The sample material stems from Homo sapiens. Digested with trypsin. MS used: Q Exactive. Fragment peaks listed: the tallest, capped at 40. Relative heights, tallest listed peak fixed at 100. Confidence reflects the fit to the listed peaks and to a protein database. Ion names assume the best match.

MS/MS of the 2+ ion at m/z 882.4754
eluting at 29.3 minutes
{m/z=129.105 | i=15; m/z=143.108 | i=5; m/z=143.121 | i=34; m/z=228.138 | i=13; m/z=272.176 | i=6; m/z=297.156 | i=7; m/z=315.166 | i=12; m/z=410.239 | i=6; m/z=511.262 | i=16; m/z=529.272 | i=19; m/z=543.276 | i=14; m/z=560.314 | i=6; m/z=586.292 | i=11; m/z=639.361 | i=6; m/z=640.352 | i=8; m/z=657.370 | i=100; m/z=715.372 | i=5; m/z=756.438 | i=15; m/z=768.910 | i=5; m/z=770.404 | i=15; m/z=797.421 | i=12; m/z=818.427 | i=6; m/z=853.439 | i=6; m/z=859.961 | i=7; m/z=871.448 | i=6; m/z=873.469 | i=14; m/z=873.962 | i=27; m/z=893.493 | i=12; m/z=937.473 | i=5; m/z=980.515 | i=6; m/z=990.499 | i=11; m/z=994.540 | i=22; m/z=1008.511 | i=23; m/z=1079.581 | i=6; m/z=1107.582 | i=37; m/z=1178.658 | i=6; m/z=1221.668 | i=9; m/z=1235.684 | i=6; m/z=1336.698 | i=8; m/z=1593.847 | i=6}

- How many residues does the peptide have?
  Residues: 17.

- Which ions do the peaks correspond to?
  560.314 y6 | 657.370 y7 +P | 756.438 y8 +V | 893.493 y9 +H | 994.540 y10 +T | 1221.668 y12 +NI | 1336.698 y13 +D | 768.910 y15^2 +SL | 1593.847 y16 +G | 797.421 y16^2 | 315.166 b3 +[Carbamidomethyl]-IGS | 543.276 b5 +LD | 770.404 b7 +NI | 871.448 b8 +T | 1008.511 b9 +H | 1107.582 b10 +V | 297.156 b3-18 | 410.239 b4-18 | 853.439 b8-18 | 990.499 b9-18 | 980.515 a9 | 1079.581 a10 | 873.469 parent-18^2 | 873.962 parent-17^2 | 511.262 int. PGGGNK

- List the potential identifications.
  [Carbamidomethyl]-IGSLDNITHVPGGGNKK
Confidence: 90%

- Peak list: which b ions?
  b3, b5, b7, b8, b9 and b10.

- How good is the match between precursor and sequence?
  Calculated m/z: 882.4736; error: +2.1 ppm.

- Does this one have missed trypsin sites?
  1, located after K16.